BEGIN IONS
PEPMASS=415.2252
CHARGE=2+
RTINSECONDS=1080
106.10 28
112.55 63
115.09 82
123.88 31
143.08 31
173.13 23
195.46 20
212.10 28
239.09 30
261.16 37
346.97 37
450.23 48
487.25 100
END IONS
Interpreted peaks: {"y2 +NK": 261.16, "y4 +PE": 487.25, "b2 +AA": 143.08, "b3-18": 212.10, "a2": 115.09}
Putative peptide: AASLPENK
Estimated probability: 0.90
PTMs: none; Elemental formula: C35H60N10O13; Calculated monoisotopic mass: 828.4341 Da; Share of listed intensity explained: 50%; Bonds covered: 3 of 7; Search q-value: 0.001; Neutral mass: 828.436 Da; Residues the ladder does not order: S3-L4, P5-E6, N7-K8

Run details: Experimental condition: organism: Treponema pedis; material: cell pellet. Digested with trypsin. Tandem mass spectra were obtained on Q Exactive.